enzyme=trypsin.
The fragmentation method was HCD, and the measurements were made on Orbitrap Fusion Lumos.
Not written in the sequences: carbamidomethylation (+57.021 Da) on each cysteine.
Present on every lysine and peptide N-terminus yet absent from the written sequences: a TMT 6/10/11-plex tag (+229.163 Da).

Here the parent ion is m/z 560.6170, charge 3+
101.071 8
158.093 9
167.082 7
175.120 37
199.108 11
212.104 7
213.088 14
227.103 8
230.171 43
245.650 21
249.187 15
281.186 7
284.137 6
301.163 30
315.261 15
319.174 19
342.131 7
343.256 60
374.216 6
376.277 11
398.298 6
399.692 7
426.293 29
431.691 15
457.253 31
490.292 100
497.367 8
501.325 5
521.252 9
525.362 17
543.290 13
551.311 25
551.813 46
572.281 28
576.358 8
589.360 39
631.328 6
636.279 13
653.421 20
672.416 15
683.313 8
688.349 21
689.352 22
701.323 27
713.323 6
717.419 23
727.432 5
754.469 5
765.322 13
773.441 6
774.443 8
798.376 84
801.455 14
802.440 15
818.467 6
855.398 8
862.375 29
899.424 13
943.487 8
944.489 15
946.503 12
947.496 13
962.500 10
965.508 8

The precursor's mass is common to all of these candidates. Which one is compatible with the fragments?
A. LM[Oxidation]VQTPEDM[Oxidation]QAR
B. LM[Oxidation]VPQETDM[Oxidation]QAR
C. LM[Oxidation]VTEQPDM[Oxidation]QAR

Final answer: A, LM[Oxidation]VQTPEDM[Oxidation]QAR. b and y ions matched in the spectrum: 12 for A, 7 for B and 8 for C.

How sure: almost certain, 99%
Fragment annotation:
| m/z | ion |
|---|---|
| 101.07 | immonium Q |
| 158.09 | y1-NH3 |
| 175.12 | y1 |
| 230.17 | whole tag |
| 315.26 | a1 |
| 342.13 | PED internal |
| 343.26 | b1 |
| 374.22 | y3 |
| 399.69 | y7-CH4SO^2 |
| 426.29 | b2-CH4SO |
| 431.69 | y7^2 |
| 457.25 | y4-CH4SO |
| 490.29 | b2 |
| 521.25 | y4 |
| 525.36 | b3-CH4SO |
| 572.28 | y5-CH4SO |
| 589.36 | b3 |
| 636.28 | y5 |
| 653.42 | b4-CH4SO |
| 701.32 | y6-CH4SO |
| 717.42 | b4 |
| 754.47 | b5-CH4SO |
| 765.32 | y6 |
| 798.38 | y7-CH4SO |
| 818.47 | b5 |
| 862.38 | y7 |
| 899.42 | y8-CH4SO |